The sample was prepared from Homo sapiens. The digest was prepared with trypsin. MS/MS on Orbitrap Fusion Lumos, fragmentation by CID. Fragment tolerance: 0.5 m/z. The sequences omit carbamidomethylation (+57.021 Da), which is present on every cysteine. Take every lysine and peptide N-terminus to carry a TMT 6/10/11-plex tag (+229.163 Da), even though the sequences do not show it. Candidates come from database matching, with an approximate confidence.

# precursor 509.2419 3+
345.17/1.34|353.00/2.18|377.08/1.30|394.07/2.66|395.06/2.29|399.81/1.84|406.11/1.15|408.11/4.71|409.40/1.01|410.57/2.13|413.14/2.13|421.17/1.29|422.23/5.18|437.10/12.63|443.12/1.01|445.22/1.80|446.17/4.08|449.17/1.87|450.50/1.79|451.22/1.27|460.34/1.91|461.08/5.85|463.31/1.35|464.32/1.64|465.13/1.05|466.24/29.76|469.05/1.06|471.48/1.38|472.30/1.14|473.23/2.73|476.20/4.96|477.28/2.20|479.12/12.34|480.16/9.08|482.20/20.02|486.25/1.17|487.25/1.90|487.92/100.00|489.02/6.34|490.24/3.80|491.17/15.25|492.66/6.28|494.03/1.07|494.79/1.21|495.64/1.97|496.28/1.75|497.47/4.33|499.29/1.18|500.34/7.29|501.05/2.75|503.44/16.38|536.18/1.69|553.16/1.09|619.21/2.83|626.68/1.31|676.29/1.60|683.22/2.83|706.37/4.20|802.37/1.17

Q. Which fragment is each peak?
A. precursor-H2O+++ = 503.44 | b5++ = 422.23 | b4 = 706.37 | y5 = 683.22

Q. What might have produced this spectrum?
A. FQSNHM(+15.99)DM(+15.99)VR
Estimated probability: 98%

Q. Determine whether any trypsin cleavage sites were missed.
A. Missed cleavages: none.

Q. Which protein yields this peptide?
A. 5-formyltetrahydrofolate cyclo-ligase (MTHFS, P49914), residues 85 to 94.